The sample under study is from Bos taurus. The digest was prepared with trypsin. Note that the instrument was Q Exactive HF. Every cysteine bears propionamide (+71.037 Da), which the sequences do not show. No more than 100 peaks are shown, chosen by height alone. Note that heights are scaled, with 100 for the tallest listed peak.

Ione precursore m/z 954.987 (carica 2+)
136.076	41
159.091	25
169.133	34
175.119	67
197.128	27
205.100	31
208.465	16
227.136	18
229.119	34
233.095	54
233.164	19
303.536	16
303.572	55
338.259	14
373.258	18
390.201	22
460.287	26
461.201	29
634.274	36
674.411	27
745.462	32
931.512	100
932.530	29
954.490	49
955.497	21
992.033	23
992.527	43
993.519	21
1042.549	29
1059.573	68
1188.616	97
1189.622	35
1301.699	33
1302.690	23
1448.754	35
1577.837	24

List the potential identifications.
TMVEFLEQGEATLSVVR
Confidence: 99%

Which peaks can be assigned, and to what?
175.119 y1, 205.100 a2, 229.119 int VE, 233.095 b2, 373.258 y3, 390.201 int EFL, 460.287 y4, 461.201 b4, 674.411 y6, 745.462 y7, 931.512 y9, 1042.549 y10-NH3, 1059.573 y10, 1188.616 y11, 1189.622 y11 13C, 1301.699 y12, 1448.754 y13, 1577.837 y14